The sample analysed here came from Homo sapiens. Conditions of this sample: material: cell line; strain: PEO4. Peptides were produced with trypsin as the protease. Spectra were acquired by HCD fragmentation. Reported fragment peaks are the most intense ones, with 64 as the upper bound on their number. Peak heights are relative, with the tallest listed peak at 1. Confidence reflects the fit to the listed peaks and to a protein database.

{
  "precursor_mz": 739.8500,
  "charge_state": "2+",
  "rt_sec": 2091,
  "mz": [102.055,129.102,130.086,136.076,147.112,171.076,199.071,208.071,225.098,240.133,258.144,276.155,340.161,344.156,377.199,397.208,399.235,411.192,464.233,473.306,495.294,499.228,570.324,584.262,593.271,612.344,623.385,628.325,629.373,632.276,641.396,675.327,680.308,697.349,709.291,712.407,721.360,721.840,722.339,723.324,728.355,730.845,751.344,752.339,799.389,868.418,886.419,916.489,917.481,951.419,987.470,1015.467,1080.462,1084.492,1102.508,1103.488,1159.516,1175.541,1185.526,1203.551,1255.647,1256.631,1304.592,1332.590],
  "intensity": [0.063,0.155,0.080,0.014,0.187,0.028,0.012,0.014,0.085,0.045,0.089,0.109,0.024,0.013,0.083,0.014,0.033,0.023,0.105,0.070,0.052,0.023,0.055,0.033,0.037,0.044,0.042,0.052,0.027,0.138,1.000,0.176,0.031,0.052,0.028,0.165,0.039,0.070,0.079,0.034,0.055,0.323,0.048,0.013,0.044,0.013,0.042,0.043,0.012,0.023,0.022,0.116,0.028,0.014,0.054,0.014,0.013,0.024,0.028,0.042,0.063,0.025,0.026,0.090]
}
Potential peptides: {"ELREAEASESTEK": "99%"}
Formula: C59H99N17O27
Monoisotopic mass: 1477.6896 Da
Mass error: -2.8 ppm
Intensity explained: 46%
Organism: Homo sapiens
Observed mass: 1477.685 Da
Marked peaks: 102.055 (a1), 129.102 (y1-H2O), 130.086 (y1-NH3), 147.112 (y1), 258.144 (y2-H2O), 276.155 (y2), 377.199 (y3), 399.235 (b3), 464.233 (y4), 499.228 (b9-H2O^2+), 593.271 (y5), 675.327 (y12^2+), 680.308 (y6), 728.355 (b6), 730.845 (precursor-H2O^2+), 751.344 (y7), 799.389 (b7), 868.418 (b8-H2O), 886.419 (b8), 951.419 (y9), 987.470 (a9), 1015.467 (b9), 1080.462 (y10), 1084.492 (b10-H2O), 1102.508 (b10), 1185.526 (b11-H2O), 1203.551 (b11), 1304.592 (a12), 1332.590 (b12)